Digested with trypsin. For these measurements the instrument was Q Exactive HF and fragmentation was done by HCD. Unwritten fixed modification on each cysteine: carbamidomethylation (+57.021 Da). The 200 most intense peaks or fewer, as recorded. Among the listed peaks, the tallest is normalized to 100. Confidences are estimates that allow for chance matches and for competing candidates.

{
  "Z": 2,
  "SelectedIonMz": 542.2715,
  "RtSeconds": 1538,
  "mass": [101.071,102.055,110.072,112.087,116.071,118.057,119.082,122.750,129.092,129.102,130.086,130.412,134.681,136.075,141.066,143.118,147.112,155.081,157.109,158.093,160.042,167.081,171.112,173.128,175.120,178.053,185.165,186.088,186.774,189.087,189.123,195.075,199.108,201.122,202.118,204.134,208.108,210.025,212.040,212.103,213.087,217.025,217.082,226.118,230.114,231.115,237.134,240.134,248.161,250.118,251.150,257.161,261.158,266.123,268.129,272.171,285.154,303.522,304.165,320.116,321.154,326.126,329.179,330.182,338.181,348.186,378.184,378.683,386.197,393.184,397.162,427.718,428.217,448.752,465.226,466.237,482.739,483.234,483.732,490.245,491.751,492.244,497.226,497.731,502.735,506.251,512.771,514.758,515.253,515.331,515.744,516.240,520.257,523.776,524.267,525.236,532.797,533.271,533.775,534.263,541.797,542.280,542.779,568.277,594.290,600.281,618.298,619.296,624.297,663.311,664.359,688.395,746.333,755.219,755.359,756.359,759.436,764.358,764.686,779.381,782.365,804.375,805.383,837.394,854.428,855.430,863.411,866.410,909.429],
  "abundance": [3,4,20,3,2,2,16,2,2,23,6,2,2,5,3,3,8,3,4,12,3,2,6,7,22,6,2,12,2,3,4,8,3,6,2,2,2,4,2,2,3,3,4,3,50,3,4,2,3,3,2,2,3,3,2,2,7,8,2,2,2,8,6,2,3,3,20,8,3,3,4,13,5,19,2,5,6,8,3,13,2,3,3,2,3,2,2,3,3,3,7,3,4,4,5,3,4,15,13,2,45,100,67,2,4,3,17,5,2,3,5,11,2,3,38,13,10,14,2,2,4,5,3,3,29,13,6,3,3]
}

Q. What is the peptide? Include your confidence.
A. {"TQVHQWER": "99%"}

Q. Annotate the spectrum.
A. 101.071 (immonium Q); 102.055 (immonium E); 110.072 (immonium H); 112.087 (immonium R-17); 157.109 (y1-18); 158.093 (y1-17); 175.120 (y1); 202.118 (a2); 212.103 (b2-18); 213.087 (b2-17); 230.114 (b2); 231.115 (b2+i); 237.134 (int. VH); 304.165 (y2); 329.179 (b3); 330.182 (b3+i); 378.184 (y5^2); 378.683 (y5^2+i); 427.718 (y6^2); 428.217 (y6^2+i); 466.237 (b4); 482.739 (y7-18^2); 483.234 (y7-17^2); 483.732 (y7-17^2+i); 490.245 (y3); 491.751 (y7^2); 533.271 (p-18^2); 533.775 (p-18^2+i); 594.290 (b5); 600.281 (y4-18); 618.298 (y4); 619.296 (y4+i); 755.359 (y5); 756.359 (y5+i); 837.394 (y6-17); 854.428 (y6); 855.430 (y6+i); 909.429 (b7)